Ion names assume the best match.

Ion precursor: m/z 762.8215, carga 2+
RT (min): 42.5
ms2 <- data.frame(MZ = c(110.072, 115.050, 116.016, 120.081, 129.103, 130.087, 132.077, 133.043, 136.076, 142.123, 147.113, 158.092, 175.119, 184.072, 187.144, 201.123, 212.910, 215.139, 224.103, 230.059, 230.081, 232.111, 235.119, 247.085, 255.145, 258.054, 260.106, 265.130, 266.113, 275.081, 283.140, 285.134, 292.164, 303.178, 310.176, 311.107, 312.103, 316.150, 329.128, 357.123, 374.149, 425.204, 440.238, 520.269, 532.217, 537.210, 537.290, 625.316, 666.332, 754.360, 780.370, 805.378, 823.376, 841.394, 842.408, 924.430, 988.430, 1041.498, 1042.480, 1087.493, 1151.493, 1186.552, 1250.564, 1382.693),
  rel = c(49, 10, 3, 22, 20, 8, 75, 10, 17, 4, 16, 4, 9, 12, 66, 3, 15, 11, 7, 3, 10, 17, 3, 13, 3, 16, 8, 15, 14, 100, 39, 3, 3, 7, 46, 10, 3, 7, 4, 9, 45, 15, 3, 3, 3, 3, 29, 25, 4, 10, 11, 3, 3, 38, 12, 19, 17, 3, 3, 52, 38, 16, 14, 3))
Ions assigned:
147.113: y1
310.176: y2
425.204: y3
625.316: y5
754.360: y6
841.394: y7
988.430: y8
1151.493: y9
1250.564: y10
275.081: b2
374.149: b3
537.210: b4
129.103: y1-H2O
130.087: y1-NH3
292.164: y2-H2O
823.376: y7-H2O
924.430: y8-CH4SO
1087.493: y9-CH4SO
258.054: b2-NH3
357.123: b3-NH3
247.085: a2
201.123: internal SL
232.111: internal C(cam)V-CO
260.106: internal C(cam)V
311.107: internal YM(ox)
316.150: internal SLD
133.043: immonium C(cam)
136.076: immonium Y
First choice: NC(cam)VYM(ox)SESLDYK, probability 99%
Modifications: carbamidomethylation on C2 and oxidation on M5
Elemental formula: C64H97N15O24S2
Calculated mass: 1523.6272 Da
Precursor error: +0.8 ppm
Share of listed intensity explained: 54%
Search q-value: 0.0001
Residues the ladder does not order: N1-C2, S8-L9

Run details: Taxon: Dreissena polymorpha. Proteins were cut into peptides with trypsin. Spectrometer: Q Exactive HF.